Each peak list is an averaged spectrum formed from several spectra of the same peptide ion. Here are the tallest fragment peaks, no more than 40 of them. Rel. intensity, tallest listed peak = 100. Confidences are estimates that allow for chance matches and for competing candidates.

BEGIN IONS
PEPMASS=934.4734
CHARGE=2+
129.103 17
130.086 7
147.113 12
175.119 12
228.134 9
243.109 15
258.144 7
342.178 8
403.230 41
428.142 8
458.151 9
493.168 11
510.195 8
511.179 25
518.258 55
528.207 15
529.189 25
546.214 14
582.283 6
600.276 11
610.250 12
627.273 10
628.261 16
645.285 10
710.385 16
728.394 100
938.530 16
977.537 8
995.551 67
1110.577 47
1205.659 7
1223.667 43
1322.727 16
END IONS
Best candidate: TSDNGAVIDGPLPLN[Deamidated]GAQK - confident, 99%
PTMs: deamidation on N15 | Formula: C79H130N22O30 | From protein: Uncharacterized sulfatase YdeN (ydeN, P77318) | Position in protein: 343-361 | Species: Escherichia coli | Order not fixed by the main ion series: T1-A6, P11-L12, P13-L14, G16-Q18
Assigned peaks: 147.113 y1; 403.230 y4; 518.258 y5; 728.394 y7; 938.530 y9; 995.551 y10; 1110.577 y11; 1223.667 y12; 1322.727 y13; 546.214 b6; 645.285 b7; 129.103 y1-H2O; 130.086 y1-NH3; 258.144 y2-NH3; 1205.659 y12-H2O; 458.151 b5-NH3; 528.207 b6-H2O; 529.189 b6-NH3; 627.273 b7-H2O; 628.261 b7-NH3; 228.134 int GAV; 243.109 int NGA; 342.178 int NGAV; 582.283 int PLN[Deamidated]GAQ

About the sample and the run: The analysed material came from Escherichia coli. Fragmented by HCD.